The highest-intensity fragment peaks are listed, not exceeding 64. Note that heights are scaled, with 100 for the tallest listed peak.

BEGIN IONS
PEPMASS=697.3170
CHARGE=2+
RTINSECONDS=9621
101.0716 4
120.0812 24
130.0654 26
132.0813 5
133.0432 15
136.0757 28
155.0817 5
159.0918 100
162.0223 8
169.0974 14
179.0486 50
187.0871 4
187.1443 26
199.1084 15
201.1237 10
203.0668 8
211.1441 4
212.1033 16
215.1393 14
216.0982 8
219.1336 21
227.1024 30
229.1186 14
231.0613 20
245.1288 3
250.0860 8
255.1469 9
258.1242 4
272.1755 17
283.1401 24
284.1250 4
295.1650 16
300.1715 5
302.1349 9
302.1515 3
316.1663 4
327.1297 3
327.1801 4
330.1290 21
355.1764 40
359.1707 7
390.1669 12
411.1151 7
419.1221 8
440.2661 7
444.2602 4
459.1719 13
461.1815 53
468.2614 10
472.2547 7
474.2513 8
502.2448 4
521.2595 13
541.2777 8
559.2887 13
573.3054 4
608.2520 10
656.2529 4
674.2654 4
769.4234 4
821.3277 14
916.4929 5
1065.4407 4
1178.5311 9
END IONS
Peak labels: immonium Q 101.0716, immonium F 120.0812, immonium W 159.0918, y2-H2O 201.1237, a2 203.0668, y2 219.1336, b2 231.0613, a3 302.1349, internal-FPA 316.1663, b3 330.1290, internal-PAW 355.1764, b4 459.1719, internal-PAWI 468.2614, internal-FPAW 502.2448, y5 573.3054, b6-H2O 656.2529, b6 674.2654, b7 821.3277
Ranked matches:
1. DDVESQFPAWIS 99%
Molecular formula: C63H88N14O22
Matched intensity: 36%
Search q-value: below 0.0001
From protein: SUN domain-containing protein 2 (SUN2, Q9UH99)
Protein's organism: Homo sapiens
Neutral mass: 1392.619 Da
Cleavage: one end was not made by the enzyme

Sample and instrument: The sample was taken from Homo sapiens. Sample conditions: material: brain microvessels; extract: tryptic peptides (FASP). Proteins were subjected to digestion with trypsin. Instrument = Q Exactive HF; fragmentation = HCD.